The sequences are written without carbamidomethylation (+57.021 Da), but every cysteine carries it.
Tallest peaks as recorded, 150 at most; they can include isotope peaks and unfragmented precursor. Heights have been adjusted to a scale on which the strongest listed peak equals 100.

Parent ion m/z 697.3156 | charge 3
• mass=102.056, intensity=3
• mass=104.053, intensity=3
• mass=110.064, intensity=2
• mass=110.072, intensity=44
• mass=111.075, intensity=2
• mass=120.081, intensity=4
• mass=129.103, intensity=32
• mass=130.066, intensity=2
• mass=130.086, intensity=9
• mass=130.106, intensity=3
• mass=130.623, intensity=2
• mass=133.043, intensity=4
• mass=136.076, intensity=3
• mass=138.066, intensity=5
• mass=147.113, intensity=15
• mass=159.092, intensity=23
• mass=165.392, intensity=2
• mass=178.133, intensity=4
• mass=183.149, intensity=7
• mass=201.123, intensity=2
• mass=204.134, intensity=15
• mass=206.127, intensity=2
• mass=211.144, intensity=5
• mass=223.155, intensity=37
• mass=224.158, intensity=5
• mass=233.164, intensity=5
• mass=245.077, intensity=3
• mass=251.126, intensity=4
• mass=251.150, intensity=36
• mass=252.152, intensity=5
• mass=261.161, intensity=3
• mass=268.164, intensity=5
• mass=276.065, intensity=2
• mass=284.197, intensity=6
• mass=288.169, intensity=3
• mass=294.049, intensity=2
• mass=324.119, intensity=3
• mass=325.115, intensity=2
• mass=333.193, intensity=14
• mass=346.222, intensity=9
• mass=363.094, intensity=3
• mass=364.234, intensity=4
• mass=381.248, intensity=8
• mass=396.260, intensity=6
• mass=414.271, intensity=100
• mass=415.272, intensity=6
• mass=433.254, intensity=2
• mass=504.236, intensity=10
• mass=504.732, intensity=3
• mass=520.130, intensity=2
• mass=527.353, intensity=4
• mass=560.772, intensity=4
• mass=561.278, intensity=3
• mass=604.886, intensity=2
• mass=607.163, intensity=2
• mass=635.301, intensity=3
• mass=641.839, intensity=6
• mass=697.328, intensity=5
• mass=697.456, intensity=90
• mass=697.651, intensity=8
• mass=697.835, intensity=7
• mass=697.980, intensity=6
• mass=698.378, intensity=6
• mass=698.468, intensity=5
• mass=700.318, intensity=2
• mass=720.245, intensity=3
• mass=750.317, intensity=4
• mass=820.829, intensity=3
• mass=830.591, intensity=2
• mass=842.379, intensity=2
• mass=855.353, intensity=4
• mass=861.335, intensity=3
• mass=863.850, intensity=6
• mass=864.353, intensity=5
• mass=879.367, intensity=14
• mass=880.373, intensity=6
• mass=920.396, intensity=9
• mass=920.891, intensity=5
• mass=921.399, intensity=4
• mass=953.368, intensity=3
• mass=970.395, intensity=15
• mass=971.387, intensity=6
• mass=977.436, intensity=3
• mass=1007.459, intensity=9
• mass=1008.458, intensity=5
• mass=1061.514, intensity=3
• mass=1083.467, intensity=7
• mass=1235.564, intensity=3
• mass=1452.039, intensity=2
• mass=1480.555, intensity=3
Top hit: HLLSCDEDIKEDNGMWK
Match probability: 99%
Could also be: none close
Modified residues: only the fixed ones
Error: +0.2 ppm
Bond coverage: 10 of 16
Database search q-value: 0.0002
Measured neutral mass: 2088.925 Da
Termini: one end was not made by the enzyme
Stretches of unproven order: H1-L2, S4-E7, N13-M15
Fragment assignments: Imm-E at 102.056, Imm-M at 104.053, Imm-H at 110.072, Imm-H iso1 at 111.075, y1-H2O at 129.103, y1-NH3 at 130.086, y1-H2O iso1 at 130.106, Imm-C(cam) at 133.043, y1 at 147.113, Imm-W at 159.092, int(LS) at 201.123, a2 at 223.155, a2 iso1 at 224.158, int(DE) at 245.077, b2 at 251.150, b2 iso1 at 252.152, int(CD) at 276.065, y2 at 333.193, b3-H2O at 346.222, int(SCD) at 363.094, b3 at 364.234, b4-H2O at 433.254, y8^2 at 504.236, y8^2 iso1 at 504.732, int(CDED) at 520.130, y9^2 at 560.772, y9^2 iso1 at 561.278, y5 at 635.301, y6 at 750.317, b7 at 855.353, y14^2 at 863.850, y14^2 iso1 at 864.353, y7 at 879.367, y7 iso1 at 880.373, y15^2 at 920.396, y15^2 iso1 at 920.891, y15^2 iso2 at 921.399, b8 at 970.395, y8 at 1007.459, y8 iso1 at 1008.458, b9 at 1083.467, y10 at 1235.564

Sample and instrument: For digestion, trypsin was used. Instrument = Q Exactive HF; fragmentation = HCD.